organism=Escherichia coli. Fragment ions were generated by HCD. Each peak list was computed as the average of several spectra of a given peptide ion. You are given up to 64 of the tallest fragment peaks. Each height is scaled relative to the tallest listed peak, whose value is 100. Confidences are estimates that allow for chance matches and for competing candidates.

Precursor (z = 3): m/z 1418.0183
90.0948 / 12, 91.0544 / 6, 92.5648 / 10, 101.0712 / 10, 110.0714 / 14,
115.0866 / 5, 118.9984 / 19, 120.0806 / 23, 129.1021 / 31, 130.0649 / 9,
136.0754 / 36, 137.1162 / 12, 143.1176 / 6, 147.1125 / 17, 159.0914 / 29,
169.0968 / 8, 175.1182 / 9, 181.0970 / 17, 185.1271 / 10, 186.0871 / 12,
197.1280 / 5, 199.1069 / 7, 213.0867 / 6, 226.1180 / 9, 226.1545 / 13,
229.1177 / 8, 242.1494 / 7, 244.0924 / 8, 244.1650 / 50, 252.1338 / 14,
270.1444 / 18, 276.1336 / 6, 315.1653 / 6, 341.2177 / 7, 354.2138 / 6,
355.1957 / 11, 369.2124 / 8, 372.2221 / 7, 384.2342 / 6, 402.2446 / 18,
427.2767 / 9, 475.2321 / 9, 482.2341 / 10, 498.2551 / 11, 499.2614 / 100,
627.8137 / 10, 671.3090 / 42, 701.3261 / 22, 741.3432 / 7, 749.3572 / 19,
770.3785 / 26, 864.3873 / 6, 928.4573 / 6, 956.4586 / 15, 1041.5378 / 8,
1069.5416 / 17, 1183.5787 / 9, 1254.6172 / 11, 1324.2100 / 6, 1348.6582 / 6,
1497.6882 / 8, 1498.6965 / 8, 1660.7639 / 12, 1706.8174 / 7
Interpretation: RLGGN[Deamidated]GDVWLNANEYPTAVEFQLTQQTLN[Deamidated]RYPECQPK - more likely than not, 80%
Assignments: 101.07 imm(Q) | 120.08 imm(F) | 129.10 y1-H2O | 136.08 imm(Y) | 147.11 y1 | 159.09 imm(W) | 181.10 int. PT-H2O | 186.09 int. NA | 199.11 int. PT | 226.12 int. QP | 226.15 y2-H2O | 229.12 int. VE | 242.15 int. QL | 244.09 int. NE | 244.17 y2 | 252.13 int. PTA-H2O | 270.14 int. PTA | 276.13 int. FQ | 354.21 y3-H2O | 355.20 y3-NH3 | 369.21 int. PTAV | 372.22 y3 | 384.23 b4 | 475.23 y4 | 482.23 b5-NH3 | 498.26 int. PTAVE | 499.26 b5 | 627.81 b12++ | 671.31 b7 | 701.33 y6 | 749.36 b14++ | 770.38 b8 | 864.39 y7 | 928.46 a9 | 956.46 b9 | 1041.54 a10 | 1069.54 b10 | 1183.58 b11 | 1254.62 b12 | 1497.69 b14 | 1498.70 b14 isotope | 1660.76 b15 | 1706.82 y14